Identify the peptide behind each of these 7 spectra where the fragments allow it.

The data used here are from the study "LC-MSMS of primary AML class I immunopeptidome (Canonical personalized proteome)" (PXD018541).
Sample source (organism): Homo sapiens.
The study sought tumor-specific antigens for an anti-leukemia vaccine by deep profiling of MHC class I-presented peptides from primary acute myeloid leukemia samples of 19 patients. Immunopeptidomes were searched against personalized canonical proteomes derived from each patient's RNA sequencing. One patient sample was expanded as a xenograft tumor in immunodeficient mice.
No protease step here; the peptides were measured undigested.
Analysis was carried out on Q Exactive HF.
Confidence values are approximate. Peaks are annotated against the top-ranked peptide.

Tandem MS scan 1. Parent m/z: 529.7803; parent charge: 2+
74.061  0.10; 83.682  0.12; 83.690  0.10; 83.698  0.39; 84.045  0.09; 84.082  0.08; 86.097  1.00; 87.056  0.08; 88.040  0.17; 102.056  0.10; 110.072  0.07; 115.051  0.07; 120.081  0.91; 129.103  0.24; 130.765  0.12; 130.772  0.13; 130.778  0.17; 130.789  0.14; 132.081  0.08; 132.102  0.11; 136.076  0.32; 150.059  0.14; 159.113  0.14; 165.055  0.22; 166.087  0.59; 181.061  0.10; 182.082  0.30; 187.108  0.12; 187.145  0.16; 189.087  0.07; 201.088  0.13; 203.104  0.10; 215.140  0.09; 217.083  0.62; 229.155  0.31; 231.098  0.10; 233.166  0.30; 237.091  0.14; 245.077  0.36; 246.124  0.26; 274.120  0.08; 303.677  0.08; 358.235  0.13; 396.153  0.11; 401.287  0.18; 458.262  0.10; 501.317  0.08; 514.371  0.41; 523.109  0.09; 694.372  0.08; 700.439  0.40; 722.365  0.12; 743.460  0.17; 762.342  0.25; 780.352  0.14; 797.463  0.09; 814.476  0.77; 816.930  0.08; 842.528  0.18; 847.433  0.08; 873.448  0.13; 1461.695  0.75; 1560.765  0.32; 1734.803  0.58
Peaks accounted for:
immonium E-H2O 84.045
immonium L/I 86.097
immonium N 87.056
a1 88.040
immonium E 102.056
y1 132.102
a2 217.083
b2 245.077
y3 401.287
y4 514.371
y6 700.439
y7 814.476
Ranked matches:
1) DENGELRLL, probability 85%
2) anything else, probability 15%

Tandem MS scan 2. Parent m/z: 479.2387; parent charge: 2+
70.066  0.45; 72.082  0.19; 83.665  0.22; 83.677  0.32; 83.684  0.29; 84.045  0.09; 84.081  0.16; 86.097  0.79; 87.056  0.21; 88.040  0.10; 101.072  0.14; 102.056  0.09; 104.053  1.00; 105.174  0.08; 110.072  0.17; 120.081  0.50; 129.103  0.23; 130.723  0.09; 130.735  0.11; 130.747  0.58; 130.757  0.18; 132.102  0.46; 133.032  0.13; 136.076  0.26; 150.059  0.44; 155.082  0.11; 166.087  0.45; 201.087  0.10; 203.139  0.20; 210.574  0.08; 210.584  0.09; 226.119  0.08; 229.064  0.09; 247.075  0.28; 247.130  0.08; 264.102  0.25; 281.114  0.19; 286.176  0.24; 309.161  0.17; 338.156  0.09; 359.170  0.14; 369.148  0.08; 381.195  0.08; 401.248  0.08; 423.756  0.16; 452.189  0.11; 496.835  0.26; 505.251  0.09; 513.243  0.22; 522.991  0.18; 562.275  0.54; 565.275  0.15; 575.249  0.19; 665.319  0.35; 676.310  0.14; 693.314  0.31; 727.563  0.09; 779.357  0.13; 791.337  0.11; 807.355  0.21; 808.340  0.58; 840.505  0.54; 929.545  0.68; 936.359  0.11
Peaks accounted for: -
Ranked matches: unknown

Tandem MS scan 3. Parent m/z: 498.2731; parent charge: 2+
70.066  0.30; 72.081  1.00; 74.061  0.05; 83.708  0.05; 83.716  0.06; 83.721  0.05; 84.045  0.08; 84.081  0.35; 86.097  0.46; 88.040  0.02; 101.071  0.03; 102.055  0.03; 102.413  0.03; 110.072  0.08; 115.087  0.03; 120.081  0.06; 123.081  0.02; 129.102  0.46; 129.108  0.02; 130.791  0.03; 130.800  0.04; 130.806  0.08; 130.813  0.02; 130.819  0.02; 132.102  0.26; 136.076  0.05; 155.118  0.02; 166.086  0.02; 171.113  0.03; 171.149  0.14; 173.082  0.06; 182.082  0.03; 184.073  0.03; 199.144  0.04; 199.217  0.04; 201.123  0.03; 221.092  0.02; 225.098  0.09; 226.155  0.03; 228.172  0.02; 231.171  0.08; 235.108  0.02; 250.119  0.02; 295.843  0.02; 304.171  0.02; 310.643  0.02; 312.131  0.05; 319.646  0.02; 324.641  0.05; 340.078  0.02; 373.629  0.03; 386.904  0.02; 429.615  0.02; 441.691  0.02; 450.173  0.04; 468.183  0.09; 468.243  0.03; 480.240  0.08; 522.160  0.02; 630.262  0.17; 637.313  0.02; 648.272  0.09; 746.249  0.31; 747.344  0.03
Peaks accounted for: -
Ranked matches: no reliable match

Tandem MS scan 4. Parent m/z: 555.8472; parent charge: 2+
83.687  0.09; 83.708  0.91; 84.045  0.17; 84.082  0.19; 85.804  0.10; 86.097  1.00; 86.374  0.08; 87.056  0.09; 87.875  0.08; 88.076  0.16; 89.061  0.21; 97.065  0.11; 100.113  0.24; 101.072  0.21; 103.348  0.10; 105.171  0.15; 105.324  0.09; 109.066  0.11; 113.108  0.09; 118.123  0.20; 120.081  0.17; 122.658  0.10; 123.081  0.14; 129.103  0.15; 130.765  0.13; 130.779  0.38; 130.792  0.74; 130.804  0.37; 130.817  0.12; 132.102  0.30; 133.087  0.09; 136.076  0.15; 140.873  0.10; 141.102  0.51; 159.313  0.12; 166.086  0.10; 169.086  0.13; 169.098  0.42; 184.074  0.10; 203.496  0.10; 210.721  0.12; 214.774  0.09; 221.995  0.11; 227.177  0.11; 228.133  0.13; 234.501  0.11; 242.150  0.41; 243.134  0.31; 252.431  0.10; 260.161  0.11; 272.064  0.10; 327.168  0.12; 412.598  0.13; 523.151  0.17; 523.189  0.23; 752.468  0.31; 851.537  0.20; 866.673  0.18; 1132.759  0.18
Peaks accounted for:
immonium Q-NH3 84.045
immonium K-NH3 84.082
immonium L/I 86.097
immonium Q 101.072
y1 132.102
a2 141.102
b2 169.098
a3 228.133
y2-H2O 242.150
y2-NH3 243.134
y2 260.161
b4 327.168
b8 752.468
b9 851.537
Ranked matches:
1) APSAAKLLVQL, probability 85%
2) anything else, probability 15%

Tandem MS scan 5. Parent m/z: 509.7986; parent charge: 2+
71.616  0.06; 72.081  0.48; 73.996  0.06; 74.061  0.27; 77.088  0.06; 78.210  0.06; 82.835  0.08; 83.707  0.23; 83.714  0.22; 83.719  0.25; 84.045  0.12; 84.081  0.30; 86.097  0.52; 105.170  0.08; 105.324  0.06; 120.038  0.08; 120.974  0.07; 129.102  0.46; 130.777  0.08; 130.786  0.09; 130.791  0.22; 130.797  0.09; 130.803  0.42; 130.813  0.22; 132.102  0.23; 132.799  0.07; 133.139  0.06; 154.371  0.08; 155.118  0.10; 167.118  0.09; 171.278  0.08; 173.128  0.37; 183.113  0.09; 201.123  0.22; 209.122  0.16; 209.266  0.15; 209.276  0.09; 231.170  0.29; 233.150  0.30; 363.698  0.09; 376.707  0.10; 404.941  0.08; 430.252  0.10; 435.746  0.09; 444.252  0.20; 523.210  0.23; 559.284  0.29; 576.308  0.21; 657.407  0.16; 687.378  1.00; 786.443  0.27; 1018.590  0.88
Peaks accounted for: -
Ranked matches: none found

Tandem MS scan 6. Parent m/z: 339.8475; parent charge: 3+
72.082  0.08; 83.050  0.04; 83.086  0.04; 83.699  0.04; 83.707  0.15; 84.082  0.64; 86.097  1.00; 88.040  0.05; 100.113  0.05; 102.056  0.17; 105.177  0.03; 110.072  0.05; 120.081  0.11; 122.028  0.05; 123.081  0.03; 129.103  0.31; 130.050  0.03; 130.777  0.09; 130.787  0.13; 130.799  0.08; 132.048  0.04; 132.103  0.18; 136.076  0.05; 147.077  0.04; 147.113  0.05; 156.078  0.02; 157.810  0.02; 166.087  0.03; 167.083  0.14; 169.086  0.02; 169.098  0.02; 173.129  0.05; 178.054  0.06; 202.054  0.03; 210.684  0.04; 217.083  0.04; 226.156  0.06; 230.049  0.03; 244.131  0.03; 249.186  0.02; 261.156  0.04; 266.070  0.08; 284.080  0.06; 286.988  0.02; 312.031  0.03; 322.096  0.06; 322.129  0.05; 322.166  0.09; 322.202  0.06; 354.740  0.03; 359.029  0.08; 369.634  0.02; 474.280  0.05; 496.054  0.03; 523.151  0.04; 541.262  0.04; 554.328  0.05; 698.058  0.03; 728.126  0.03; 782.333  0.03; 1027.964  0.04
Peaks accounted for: -
Ranked matches: no reliable match

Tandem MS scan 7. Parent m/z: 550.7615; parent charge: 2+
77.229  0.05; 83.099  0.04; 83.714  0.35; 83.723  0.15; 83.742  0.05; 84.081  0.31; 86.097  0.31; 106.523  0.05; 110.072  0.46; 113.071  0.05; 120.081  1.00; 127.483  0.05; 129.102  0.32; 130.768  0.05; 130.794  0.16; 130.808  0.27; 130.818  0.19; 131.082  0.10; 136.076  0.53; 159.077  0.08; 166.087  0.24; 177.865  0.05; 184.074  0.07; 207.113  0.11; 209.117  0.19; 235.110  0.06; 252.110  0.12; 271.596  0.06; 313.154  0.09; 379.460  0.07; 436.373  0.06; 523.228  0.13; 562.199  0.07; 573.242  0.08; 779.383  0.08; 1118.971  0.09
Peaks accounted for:
immonium K-NH3 84.081
immonium H 110.072
immonium F 120.081
a2 131.082
immonium Y 136.076
b2 159.077
y1 166.087
internal-SF-CO 207.113
internal-SF 235.110
internal-HN 252.110
y2 313.154
b5 573.242
y6 779.383
Ranked matches:
1) GTYHNKSFF, probability 90%